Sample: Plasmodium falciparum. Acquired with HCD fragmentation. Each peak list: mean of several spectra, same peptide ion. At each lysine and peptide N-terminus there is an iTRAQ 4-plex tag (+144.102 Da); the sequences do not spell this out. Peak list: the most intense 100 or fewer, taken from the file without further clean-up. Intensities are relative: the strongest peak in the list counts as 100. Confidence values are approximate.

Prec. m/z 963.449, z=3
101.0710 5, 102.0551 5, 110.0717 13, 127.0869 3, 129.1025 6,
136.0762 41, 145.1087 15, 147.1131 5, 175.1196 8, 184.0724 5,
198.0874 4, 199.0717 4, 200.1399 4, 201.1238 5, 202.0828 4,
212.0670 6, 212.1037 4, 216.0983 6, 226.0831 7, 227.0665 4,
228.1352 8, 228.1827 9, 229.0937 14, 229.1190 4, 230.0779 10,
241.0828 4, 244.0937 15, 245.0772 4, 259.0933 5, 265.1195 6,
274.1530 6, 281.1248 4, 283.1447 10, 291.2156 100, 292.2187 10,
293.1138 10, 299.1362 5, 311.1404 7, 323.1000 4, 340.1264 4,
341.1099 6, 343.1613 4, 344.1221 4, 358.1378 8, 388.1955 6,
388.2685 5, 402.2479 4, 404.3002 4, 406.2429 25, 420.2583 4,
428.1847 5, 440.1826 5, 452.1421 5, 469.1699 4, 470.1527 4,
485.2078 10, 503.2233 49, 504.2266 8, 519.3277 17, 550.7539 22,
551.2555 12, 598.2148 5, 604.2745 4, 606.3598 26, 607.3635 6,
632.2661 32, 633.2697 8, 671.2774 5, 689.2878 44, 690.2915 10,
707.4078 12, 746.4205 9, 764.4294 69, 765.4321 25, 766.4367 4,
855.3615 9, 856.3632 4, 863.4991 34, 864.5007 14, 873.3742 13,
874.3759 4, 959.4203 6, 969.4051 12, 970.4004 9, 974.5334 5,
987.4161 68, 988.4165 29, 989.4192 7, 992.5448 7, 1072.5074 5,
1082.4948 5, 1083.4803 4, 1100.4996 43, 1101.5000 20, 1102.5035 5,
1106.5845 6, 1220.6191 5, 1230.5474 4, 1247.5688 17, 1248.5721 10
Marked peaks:
- 291.2156: y1 +K
- 406.2429: y2 +D
- 519.3277: y3 +L
- 606.3598: y4 +S
- 707.4078: y5 +T
- 764.4294: y6 +G
- 863.4991: y7 +V
- 992.5448: y8 +E
- 1106.5845: y9 +N
- 1220.6191: y10 +N
- 274.1530: b1 +E
- 388.1955: b2 +N
- 503.2233: b3 +D
- 632.2661: b4 +E
- 689.2878: b5 +G
- 873.3742: b7 +PS
- 987.4161: b8 +N
- 1100.4996: b9 +I
- 1247.5688: b10 +F
- 746.4205: y6-18
- 974.5334: y8-18
- 485.2078: b3-18
- 671.2774: b5-18
- 855.3615: b7-18
- 969.4051: b8-18
- 1082.4948: b9-18
- 1083.4803: b9-17
- 1230.5474: b10-17
- 604.2745: a4
- 959.4203: a8
- 1072.5074: a9
- 184.0724: int SN-18
- 200.1399: int NI-28
- 201.1238: int SL
- 202.0828: int SN
- 216.0983: int EN-28
- 226.0831: int EN-18
- 227.0665: int DE-18
- 228.1352: int NI
- 229.0937: int NN
- 229.1190: int EV
- 230.0779: int ND
- 241.0828: int EE-18
- 244.0937: int EN
- 245.0772: int DE
- 259.0933: int EE
- 265.1195: int YE-28
- 281.1248: int PSN-18
- 283.1447: int FY-28
- 293.1138: int YE
- 299.1362: int PSN
- 311.1404: int FY
- 340.1264: int ENN-18
- 343.1613: int NEV
- 358.1378: int ENN
- 440.1826: int FYE
- 102.0551: immonium E
- 136.0762: immonium Y
- 145.1087: cleaved tag
- 292.2187: y1 13C
- 504.2266: b3 13C
- 607.3635: y4 13C
- 633.2697: b4 13C
- 690.2915: b5 13C
- 765.4321: y6 13C
- 766.4367: y6 13C2
- 856.3632: b7-18 13C
- 864.5007: y7 13C
- 874.3759: b7 13C
- 970.4004: b8-18 13C
- 988.4165: b8 13C
- 989.4192: b8 13C2
- 1101.5000: b9 13C
- 1102.5035: b9 13C2
- 1248.5721: b10 13C
Proposed peptide: ENDEGPSNIFYEENNEVGTSLDK (0.99)
Modifications: only the fixed ones | Calculated monoisotopic mass: 2887.3239 Da | Intensity explained: 87%